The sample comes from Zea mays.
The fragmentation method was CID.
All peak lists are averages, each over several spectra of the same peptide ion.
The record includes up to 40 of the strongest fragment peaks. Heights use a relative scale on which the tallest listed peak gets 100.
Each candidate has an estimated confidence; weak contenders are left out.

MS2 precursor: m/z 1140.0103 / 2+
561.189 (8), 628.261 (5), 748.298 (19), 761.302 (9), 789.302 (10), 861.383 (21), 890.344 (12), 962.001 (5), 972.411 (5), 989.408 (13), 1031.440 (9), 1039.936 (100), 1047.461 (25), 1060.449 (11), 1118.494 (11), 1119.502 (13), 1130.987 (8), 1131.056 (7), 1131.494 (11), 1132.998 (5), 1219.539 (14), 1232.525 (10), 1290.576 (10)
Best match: SLPC(cam)TSDEVATAWLDDEDVR
Assignment confidence: probable
Molecular formula: C95H147N25O38S | Bonds covered: 9 of 19 | Residues the ladder does not order: S1-L2, P3-D7, D15-R20
Fragment assignments:
mz,ion
561.189,int(PC(cam)TSD)
628.261,b6-H2O+
748.298,y6+
761.302,b7+
861.383,y7+
890.344,b8+
989.408,b9+
1039.936,y18++
1047.461,y8+
1060.449,b10+
1118.494,y9+
1119.502,y9+ 13C
1130.987,p-H2O++
1131.494,p-H2O++ 13C
1219.539,y10+
1232.525,b12+
1290.576,y11+